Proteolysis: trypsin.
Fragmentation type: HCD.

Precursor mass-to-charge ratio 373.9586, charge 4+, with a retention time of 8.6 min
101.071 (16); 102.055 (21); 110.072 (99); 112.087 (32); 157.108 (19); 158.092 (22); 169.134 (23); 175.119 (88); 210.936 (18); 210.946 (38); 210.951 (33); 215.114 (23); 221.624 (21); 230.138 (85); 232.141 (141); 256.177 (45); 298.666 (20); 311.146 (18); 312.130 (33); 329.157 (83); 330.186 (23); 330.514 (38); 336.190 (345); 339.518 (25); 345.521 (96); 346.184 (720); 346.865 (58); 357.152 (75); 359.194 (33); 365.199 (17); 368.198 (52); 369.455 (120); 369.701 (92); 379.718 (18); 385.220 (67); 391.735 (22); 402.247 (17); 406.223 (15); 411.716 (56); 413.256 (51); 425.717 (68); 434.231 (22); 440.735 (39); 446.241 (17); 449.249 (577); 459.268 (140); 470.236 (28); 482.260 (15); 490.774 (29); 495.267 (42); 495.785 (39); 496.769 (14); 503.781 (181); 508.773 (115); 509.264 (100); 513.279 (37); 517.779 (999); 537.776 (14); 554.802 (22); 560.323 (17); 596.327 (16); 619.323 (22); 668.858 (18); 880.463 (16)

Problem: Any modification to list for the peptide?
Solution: None.

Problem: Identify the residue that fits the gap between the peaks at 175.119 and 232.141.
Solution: The gap comes to 57.022. The residue that fits is glycine (G), residue mass 57.021.

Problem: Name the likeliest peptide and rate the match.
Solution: RVEQIRDHINGR - 99%

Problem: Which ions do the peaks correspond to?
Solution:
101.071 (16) [Imm-Q]; 102.055 (21) [Imm-E]; 110.072 (99) [Imm-H]; 112.087 (32) [Imm-R-NH3]; 157.108 (19) [y1-H2O]; 158.092 (22) [y1-NH3]; 169.134 (23) [?]; 175.119 (88) [y1]; 210.936 (18) [?]; 210.946 (38) [?]; 210.951 (33) [?]; 215.114 (23) [y2-NH3]; 221.624 (21) [y4-NH3++]; 230.138 (85) [y4++]; 232.141 (141) [y2]; 256.177 (45) [b2]; 298.666 (20) [y5++]; 311.146 (18) [?]; 312.130 (33) [?]; 329.157 (83) [y3-NH3]; 330.186 (23) [?]; 330.514 (38) [?]; 336.190 (345) [?]; 339.518 (25) [?]; 345.521 (96) [b8+++]; 346.184 (720) [y3]; 346.865 (58) [?]; 357.152 (75) [?]; 359.194 (33) [?]; 365.199 (17) [?]; 368.198 (52) [?]; 369.455 (120) [prec-H2O++++]; 369.701 (92) [prec-NH3++++]; 379.718 (18) [?]; 385.220 (67) [b3]; 391.735 (22) [b6++]; 402.247 (17) [?]; 406.223 (15) [?]; 411.716 (56) [?]; 413.256 (51) [?]; 425.717 (68) [y7-NH3++]; 434.231 (22) [y7++]; 440.735 (39) [b7-NH3++]; 446.241 (17) [y11+++]; 449.249 (577) [b7++]; 459.268 (140) [y4]; 470.236 (28) [?]; 482.260 (15) [y8-NH3++]; 490.774 (29) [y8++]; 495.267 (42) [b4-H2O]; 495.785 (39) [?]; 496.769 (14) [?]; 503.781 (181) [?]; 508.773 (115) [b8-H2O++]; 509.264 (100) [b8-NH3++]; 513.279 (37) [b4]; 517.779 (999) [b8++]; 537.776 (14) [?]; 554.802 (22) [y9++]; 560.323 (17) [?]; 596.327 (16) [y5]; 619.323 (22) [y10++]; 668.858 (18) [y11++]; 880.463 (16) [b7-NH3]

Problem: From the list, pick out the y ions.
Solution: y1, y2, y3, y4, y5, y7, y8, y9, y10 and y11.

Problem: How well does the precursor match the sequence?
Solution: theoretical_mz=373.9577; error=+2.3 ppm.